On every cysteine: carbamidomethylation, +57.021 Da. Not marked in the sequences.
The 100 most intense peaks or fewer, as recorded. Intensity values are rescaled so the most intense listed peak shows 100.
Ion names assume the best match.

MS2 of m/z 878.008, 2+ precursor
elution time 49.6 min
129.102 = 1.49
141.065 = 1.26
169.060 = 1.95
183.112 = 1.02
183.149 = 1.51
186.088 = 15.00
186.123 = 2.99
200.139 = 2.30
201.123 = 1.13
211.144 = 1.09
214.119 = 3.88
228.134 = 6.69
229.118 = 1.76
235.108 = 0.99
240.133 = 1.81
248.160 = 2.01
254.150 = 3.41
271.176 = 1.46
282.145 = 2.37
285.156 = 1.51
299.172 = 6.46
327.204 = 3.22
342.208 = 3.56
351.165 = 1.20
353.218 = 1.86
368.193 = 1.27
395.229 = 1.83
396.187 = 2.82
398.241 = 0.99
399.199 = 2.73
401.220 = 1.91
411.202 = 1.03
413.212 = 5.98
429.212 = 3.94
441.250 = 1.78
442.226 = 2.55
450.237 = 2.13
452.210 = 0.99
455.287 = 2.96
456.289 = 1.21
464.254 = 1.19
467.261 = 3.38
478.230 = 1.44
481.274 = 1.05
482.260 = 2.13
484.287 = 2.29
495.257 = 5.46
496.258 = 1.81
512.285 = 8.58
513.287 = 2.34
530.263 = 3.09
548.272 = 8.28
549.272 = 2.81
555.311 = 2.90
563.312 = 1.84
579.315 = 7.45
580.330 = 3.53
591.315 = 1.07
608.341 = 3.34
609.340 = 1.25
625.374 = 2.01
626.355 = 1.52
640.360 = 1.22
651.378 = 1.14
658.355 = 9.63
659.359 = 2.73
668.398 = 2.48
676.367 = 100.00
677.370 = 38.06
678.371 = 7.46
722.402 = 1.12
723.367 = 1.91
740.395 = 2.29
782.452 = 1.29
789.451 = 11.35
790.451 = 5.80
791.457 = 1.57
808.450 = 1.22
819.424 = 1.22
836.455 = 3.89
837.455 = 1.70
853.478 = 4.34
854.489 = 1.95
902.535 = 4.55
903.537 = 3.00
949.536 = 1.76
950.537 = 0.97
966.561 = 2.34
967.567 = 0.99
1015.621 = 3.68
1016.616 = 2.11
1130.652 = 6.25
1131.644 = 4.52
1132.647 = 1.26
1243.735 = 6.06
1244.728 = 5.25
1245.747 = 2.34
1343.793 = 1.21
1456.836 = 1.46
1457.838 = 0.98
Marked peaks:
* 248.16 = y2+ +TK
* 395.23 = y3+ +F
* 482.26 = y4+ +S
* 579.32 = y5+ +P
* 676.37 = y6+ +P
* 789.45 = y7+ +I
* 902.54 = y8+ +I
* 1015.62 = y9+ +L
* 1130.65 = y10+ +D
* 1243.74 = y11+ +L
* 1456.84 = y13+ +NV
* 186.09 = b2+ +AN
* 299.17 = b3+ +I
* 413.21 = b4+ +N
* 512.29 = b5+ +V
* 740.40 = b7+ +LD
* 853.48 = b8+ +L
* 966.56 = b9+ +I
* 129.10 = y1-H2O+
* 464.25 = y4-H2O+
* 658.36 = y6-H2O+
* 169.06 = b2-NH3+
* 282.15 = b3-NH3+
* 396.19 = b4-NH3+
* 495.26 = b5-NH3+
* 608.34 = b6-NH3+
* 723.37 = b7-NH3+
* 836.46 = b8-NH3+
* 949.54 = b9-NH3+
* 271.18 = a3+
* 484.29 = a5+
* 183.15 = internal IP-CO
* 186.12 = internal NV-CO
* 200.14 = internal NI-CO
* 201.12 = internal LD-CO
* 211.14 = internal IP
* 214.12 = internal NV
* 228.13 = internal NI
* 229.12 = internal LD
* 235.11 = internal SF
* 327.20 = internal INV
* 429.21 = internal PPSF
* 442.23 = internal NVLD
* 455.29 = internal LDLI
* 530.26 = internal PPSFT
* 456.29 = internal LDLI M+1
* 496.26 = b5-NH3+ M+1
* 513.29 = b5+ M+1
* 609.34 = b6-NH3+ M+1
* 659.36 = y6-H2O+ M+1
* 677.37 = y6+ M+1
* 678.37 = y6+ M+2
* 790.45 = y7+ M+1
* 791.46 = y7+ M+2
* 837.46 = b8-NH3+ M+1
* 854.49 = b8+ M+1
* 903.54 = y8+ M+1
* 950.54 = b9-NH3+ M+1
* 967.57 = b9+ M+1
* 1016.62 = y9+ M+1
* 1244.73 = y11+ M+1
* 1457.84 = y13+ M+1
Suggested sequence: ANINVLDLIIPPSFTK [0.99]
Molecular formula: C82H135N19O23; Cleavages seen: 13 of 15; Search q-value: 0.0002; Protein match: Titin (A0A480SN35); Protein's organism: Sus scrofa; Measured neutral mass: 1754.001 Da; Residues the ladder does not order: A1-N2, T15-K16

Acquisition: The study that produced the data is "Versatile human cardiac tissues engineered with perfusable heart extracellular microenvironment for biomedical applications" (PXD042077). The biological source of the sample is Sus scrofa domesticus. Enzymatic digestion was performed using trypsin. Recorded with HCD fragmentation (instrument: Q Exactive HF).